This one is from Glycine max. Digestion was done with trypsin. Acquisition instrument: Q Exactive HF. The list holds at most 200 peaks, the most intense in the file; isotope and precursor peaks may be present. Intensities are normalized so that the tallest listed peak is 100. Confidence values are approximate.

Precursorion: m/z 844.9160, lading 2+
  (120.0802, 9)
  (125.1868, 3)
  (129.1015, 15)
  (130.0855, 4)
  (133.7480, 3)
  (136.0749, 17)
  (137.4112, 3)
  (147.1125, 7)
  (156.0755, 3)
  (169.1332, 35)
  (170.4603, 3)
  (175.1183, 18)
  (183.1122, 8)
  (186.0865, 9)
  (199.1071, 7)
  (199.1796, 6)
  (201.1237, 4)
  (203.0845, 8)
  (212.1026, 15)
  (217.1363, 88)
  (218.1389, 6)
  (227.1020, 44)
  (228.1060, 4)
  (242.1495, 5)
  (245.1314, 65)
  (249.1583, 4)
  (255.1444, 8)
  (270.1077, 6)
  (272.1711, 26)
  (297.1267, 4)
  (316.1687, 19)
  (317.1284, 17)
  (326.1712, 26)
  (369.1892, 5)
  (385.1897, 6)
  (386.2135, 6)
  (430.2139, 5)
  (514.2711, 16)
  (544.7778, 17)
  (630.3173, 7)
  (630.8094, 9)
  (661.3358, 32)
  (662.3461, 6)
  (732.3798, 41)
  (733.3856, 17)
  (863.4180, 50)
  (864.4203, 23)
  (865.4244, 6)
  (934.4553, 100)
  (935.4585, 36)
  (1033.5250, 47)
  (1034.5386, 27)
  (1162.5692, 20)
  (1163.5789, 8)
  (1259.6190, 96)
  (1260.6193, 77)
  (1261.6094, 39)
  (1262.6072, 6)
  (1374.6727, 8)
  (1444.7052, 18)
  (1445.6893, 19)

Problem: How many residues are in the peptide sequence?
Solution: The peptide has 15 residues.

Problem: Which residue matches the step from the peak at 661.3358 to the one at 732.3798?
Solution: The difference is 71.0440, which corresponds to alanine (A), residue mass 71.0371.

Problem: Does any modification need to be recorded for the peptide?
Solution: No, none to report.

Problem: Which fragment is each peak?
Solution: y1 +R (175.1183); y2 +P (272.1711); y3 +N (386.2135); y4 +Q (514.2711); y5 +F (661.3358); y6 +A (732.3798); y7 +M (863.4180); y8 +A (934.4553); y9 +V (1033.5250); y10 +E (1162.5692); y11 +P (1259.6190); y11(2+) (630.3173); y13 +AN (1444.7052); b2 +IM (245.1314); b3 +A (316.1687); b4 +N (430.2139); y2-NH3 (255.1444); y3-NH3 (369.1892); a2 (217.1363); internal AN (186.0865); internal PE-CO (199.1071); internal MA (203.0845); internal NP (212.1026); internal PE (227.1020); internal MAN (317.1284); internal PEV (326.1712); immonium F (120.0802); a2 M+1 (218.1389); internal PE M+1 (228.1060); y6 M+1 (733.3856); y7 M+1 (864.4203); y7 M+2 (865.4244); y8 M+1 (935.4585); y10 M+1 (1163.5789); y11 M+1 (1260.6193)

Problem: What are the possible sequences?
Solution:
- IMANPEVAMAFQNPR: confident, 99%

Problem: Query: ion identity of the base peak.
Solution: m/z: 934.4553 | Ion: y8 | Description: the last 8 residues (AMAFQNPR), charge 1+

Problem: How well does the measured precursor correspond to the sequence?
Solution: The error is 0.0 ppm, given a calculated m/z of 844.9160.

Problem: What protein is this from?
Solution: Protein TIC 40, chloroplastic (LOC100790904, K7MPZ2), residues 377 to 391; it is shared, with other genes numbering 1.

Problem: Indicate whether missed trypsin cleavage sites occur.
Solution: No.